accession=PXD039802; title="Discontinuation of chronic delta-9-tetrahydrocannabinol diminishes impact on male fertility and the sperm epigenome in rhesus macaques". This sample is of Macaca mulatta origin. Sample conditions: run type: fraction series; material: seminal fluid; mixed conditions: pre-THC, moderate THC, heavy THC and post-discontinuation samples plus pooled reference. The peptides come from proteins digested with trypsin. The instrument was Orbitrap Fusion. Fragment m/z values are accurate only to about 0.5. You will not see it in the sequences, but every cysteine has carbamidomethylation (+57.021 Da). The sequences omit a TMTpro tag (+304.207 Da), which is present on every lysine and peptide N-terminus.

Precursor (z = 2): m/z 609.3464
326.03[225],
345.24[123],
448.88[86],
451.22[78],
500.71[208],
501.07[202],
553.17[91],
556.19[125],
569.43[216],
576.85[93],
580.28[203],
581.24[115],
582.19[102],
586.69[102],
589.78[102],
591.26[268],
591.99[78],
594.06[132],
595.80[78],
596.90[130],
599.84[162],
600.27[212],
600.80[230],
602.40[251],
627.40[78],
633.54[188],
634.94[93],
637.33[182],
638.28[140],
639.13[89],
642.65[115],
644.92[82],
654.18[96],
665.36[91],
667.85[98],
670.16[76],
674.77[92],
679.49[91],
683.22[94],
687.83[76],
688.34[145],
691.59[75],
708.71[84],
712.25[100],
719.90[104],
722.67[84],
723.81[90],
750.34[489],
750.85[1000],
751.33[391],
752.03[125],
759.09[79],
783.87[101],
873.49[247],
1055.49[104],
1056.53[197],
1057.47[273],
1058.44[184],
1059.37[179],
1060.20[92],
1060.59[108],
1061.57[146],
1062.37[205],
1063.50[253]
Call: YLYEVAR, probability 85%; or anything else, probability 15%
Mods: only the fixed ones
Elemental formula: C51[13C]7H89N11[15N]2O15
Theoretical neutral mass: 1216.6777 Da
Precursor mass error: +0.5 ppm
Explained intensity: 17%
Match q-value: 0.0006
Order not fixed by the main ion series: Y3-E4, V5-R7
Fragment annotation:
ion	m/z
y(3)	345.24
y(5)	637.33
y(6)	750.85
b(4)	873.49
precursor-H2O(2+)	600.27